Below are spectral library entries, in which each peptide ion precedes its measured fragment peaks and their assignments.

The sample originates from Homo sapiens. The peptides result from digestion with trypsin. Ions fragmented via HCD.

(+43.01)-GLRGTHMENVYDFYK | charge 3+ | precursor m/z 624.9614
    120.0811 -- 999 "Imm-F"
    136.0759 -- 963 "Imm-Y"
    147.1129 -- 809 "y1"
    333.1772 -- 739 "b6^2"
    708.8190 -- 709 "b12^2"
    665.3464 -- 692 "b6"
    129.1024 -- 628 "y1-H2O"
    319.1807 -- 599
    520.2402 -- 599 "b9^2"
    110.0716 -- 509 "Imm-H"
    130.0864 -- 455 "y1-NH3"
    463.2200 -- 434 "b8^2"
    569.7747 -- 426 "b10^2"
    104.0533 -- 392 "Imm-M"
    310.1765 -- 298 "y2"
    735.3355 -- 267 "y5"
    457.2432 -- 257 "y3"
    948.4477 -- 256 "y7"
    570.2679 -- 253
    634.3256 -- 248
    199.1808 -- 239
    398.6967 -- 227 "b7^2"
    528.2884 -- 211 "b5"
    1077.4823 -- 208 "y8"
    102.0553 -- 205 "Imm-E"
    555.7764 -- 185
    619.2835 -- 185 "precursor-NH3^3"
    506.2391 -- 177
    610.9638 -- 139
    227.1756 -- 135
    572.2698 -- 134 "y4"
    700.8093 -- 131 "b12-NH3^2+i"
    977.4272 -- 123
    700.3062 -- 122 "b12-NH3^2"
    687.3112 -- 122
    834.4026 -- 120 "y6"
    796.3818 -- 110 "b7"
    101.0712 -- 106
    768.3535 -- 106
    610.6249 -- 105
    863.3986 -- 102
    297.6752 -- 101
    143.1177 -- 100
    1208.5171 -- 100 "y9"
    921.4592 -- 100
    185.1647 -- 98
    651.3072 -- 98 "b11^2"
    215.1390 -- 95
    745.3120 -- 93
    579.3029 -- 92
    311.1712 -- 88
    449.2160 -- 87
    504.7444 -- 85
    216.0986 -- 84 "int EN-CO"
    159.0919 -- 83
    749.3501 -- 81
    1059.4677 -- 81 "y8-H2O"
    197.1291 -- 81
    204.1339 -- 80
    244.0926 -- 77 "int EN"
    324.1717 -- 75 "b6-H2O^2"
    728.8741 -- 75
    148.0605 -- 73
    244.1651 -- 73
Confidence in the match: 99%

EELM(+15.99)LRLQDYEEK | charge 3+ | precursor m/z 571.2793
    597.3124 -- 999 "y9^2"
    670.8298 -- 862 "y10^2"
    690.3306 -- 834
    147.1129 -- 693 "y1"
    129.1025 -- 668 "y1-H2O"
    741.3679 -- 576
    136.0758 -- 514 "Imm-Y"
    276.1557 -- 508 "y2"
    130.0864 -- 490 "y1-NH3"
    727.3708 -- 490 "y11^2"
    102.0554 -- 471 "a1"
    258.1451 -- 458 "y2-H2O"
    120.0811 -- 451
    354.1653 -- 443 "b3-H2O"
    540.7702 -- 439 "y8^2"
    543.9424 -- 430
    472.2676 -- 415
    231.0976 -- 332 "a2"
    695.3743 -- 330 "y11-CH4SO^2"
    213.0873 -- 325
    568.2606 -- 325 "y4"
    241.0822 -- 318 "b2-H2O"
    638.8306 -- 298 "y10-CH4SO^2"
    404.7271 -- 286
    262.1396 -- 251
    259.0921 -- 247 "b2"
    619.2940 -- 239
    501.1991 -- 229 "b4-H2O"
    683.2892 -- 218 "y5"
    195.0766 -- 218
    185.1650 -- 197
    130.0653 -- 196
    485.2497 -- 185 "y11^3"
    490.2523 -- 181
    110.0716 -- 152
    201.1237 -- 142
    684.3394 -- 135
    463.9180 -- 132
    537.9385 -- 131
    326.1709 -- 123
    240.1348 -- 121
    337.1889 -- 117
    244.1657 -- 114
    385.6967 -- 113 "b6-H2O^2"
    854.4537 -- 113
    626.3666 -- 113
    269.1253 -- 112
    371.1895 -- 111
    167.0814 -- 110
    180.1016 -- 108
    201.0875 -- 108
    211.1194 -- 107
    811.3511 -- 105 "y6"
    770.3852 -- 105 "b6-H2O"
    143.1183 -- 105
    773.3979 -- 104
    197.1288 -- 102
    228.1469 -- 96
    924.4330 -- 94 "y7"
    173.0925 -- 93
    860.4390 -- 92
    427.7301 -- 92
    918.4689 -- 91
    531.7811 -- 91
Confidence in the match: 99%

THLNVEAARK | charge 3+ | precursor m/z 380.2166
    445.2884 -- 999 "y4"
    466.2415 -- 619 "b4"
    574.3309 -- 458 "y5"
    102.0555 -- 442 "Imm-E"
    565.3094 -- 438 "b5"
    239.1140 -- 358 "b2"
    110.0716 -- 226 "Imm-H"
    374.2511 -- 217 "y3"
    556.3204 -- 205 "y5-H2O"
    317.1928 -- 199
    306.1606 -- 176
    450.7664 -- 160 "y8^2"
    236.6478 -- 158
    223.1475 -- 152 "y4^2"
    352.1981 -- 150 "b3"
    346.5338 -- 141 "y9^3"
    278.6637 -- 131 "y5-H2O^2"
    210.3241 -- 124
    195.0878 -- 119
    472.2889 -- 115
    175.1190 -- 104
    393.1881 -- 98
    358.1458 -- 90
    228.1343 -- 88 "int LN"
    262.1508 -- 84
    537.3139 -- 82 "a5"
    673.4005 -- 77 "y6"
    446.2367 -- 72
    519.2971 -- 71 "y9^2"
    269.1611 -- 68
    167.0929 -- 65
    222.0874 -- 65
    428.2241 -- 63 "int EAAR"
    246.1563 -- 62
    682.3550 -- 60
    694.3501 -- 55 "b6"
    375.2330 -- 54
    343.1417 -- 52
    464.2622 -- 51 "int HLNV"
    130.0501 -- 50
    211.1189 -- 50 "a2"
    374.5457 -- 47 "precursor-H2O^3+i"
    584.3143 -- 46
    547.2988 -- 46 "b5-H2O"
    129.1024 -- 45 "y1-H2O"
    374.2120 -- 45 "precursor-H2O^3"
    260.6479 -- 44
    474.2931 -- 42
    438.2455 -- 41 "a4"
    548.2856 -- 40 "b5-NH3"
    147.1129 -- 39 "y1"
    166.0612 -- 39
    303.2134 -- 38 "y2"
    428.2616 -- 38 "y4-NH3"
    112.0873 -- 36 "Imm-R-NH3"
    357.6798 -- 34
    129.0661 -- 33
    251.1506 -- 33 "int HL"
    240.0981 -- 33
    365.1943 -- 33 "int HLN"
    394.2259 -- 32 "y7^2"
    337.2032 -- 31 "y6^2"
    787.4417 -- 31 "y7"
    427.1401 -- 30
Confidence in the match: 99%

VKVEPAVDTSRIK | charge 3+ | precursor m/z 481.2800
    129.1025 -- 999 "y1-H2O"
    493.7856 -- 449 "y9^2"
    719.4053 -- 290 "y6"
    604.3785 -- 135 "y5"
    624.3722 -- 134 "b6"
    175.1192 -- 112
    986.5631 -- 105 "y9"
    607.8412 -- 100 "y11^2"
    147.1130 -- 99 "y1"
    448.2618 -- 91 "y12^3"
    201.1237 -- 90 "int VE-CO"
    228.1709 -- 88 "b2"
    229.1185 -- 87 "int VE"
    302.6928 -- 86 "y5^2"
    818.4737 -- 78 "y7"
    102.0554 -- 78 "Imm-E"
    549.3015 -- 77 "y10-H2O^2"
    169.0973 -- 74 "int PA"
    671.8898 -- 73 "y12^2"
    130.0865 -- 63 "y1-NH3"
    110.0717 -- 62
    136.0759 -- 62
    360.2062 -- 48 "y6^2"
    503.3301 -- 47 "y4"
    442.5865 -- 44
    173.1286 -- 43
    171.1130 -- 43 "int AV"
    484.7815 -- 43 "y9-H2O^2"
    120.0811 -- 43
    143.1180 -- 42 "int AV-CO"
    141.1022 -- 42 "int PA-CO"
    474.6031 -- 41
    383.1923 -- 40 "int PAVD"
    157.1337 -- 39
    100.0763 -- 39
    409.7404 -- 39 "y7^2"
    101.0714 -- 37
    553.2993 -- 35
    115.0869 -- 34
    403.1767 -- 34
    187.1443 -- 33
    385.2074 -- 33
    256.1656 -- 33
    183.1496 -- 33
    558.3455 -- 32
    701.3949 -- 32 "y6-H2O"
    215.1393 -- 31
    472.2433 -- 31
    558.3003 -- 29
    525.3055 -- 28
    268.1659 -- 27 "b5-H2O^2"
    327.2391 -- 27 "b3"
    487.2990 -- 26
    786.3914 -- 26
    581.3058 -- 26
    240.1346 -- 26
    889.5106 -- 25 "y8"
    129.0660 -- 24
    475.5990 -- 24
    258.1445 -- 23
    671.8226 -- 23
    334.1064 -- 23
    351.2026 -- 23 "y6-H2O^2"
    211.1438 -- 23 "b2-NH3"
Confidence in the match: 90%